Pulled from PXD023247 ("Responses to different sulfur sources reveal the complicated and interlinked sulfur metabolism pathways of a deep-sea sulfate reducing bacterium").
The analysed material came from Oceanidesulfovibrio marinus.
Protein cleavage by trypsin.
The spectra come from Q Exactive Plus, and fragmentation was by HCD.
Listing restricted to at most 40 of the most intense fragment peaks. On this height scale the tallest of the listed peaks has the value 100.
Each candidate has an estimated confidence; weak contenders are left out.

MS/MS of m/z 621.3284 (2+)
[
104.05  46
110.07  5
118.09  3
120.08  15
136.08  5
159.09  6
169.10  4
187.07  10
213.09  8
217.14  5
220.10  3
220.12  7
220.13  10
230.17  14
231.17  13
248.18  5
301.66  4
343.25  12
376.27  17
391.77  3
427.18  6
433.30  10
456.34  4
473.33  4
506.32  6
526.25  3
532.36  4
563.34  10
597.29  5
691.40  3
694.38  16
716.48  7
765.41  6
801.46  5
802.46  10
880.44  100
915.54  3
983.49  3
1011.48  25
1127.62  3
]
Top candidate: (+229.16)-LYGMADMLV, probability 99%
Mods: a TMT 6/10/11-plex tag on the N-terminus; Calculated monoisotopic mass: 1240.6399 Da; Error: +1.9 ppm; Bond coverage: 8 of 8; Protein match: 4-hydroxy-tetrahydrodipicolinate reductase (dapB, A0ABX6NEU1); Taxon: Oceanidesulfovibrio marinus; Neutral mass: 1240.642 Da; Order not fixed by the main ion series: none
Labelled peaks:
104.05	imm M
118.09	y1
136.08	imm Y
187.07	AD internal
230.17	tag ion
231.17	y2
343.25	b1
506.32	b2
563.34	b3
694.38	b4
765.41	b5
880.44	b6
983.49	a7
1011.48	b7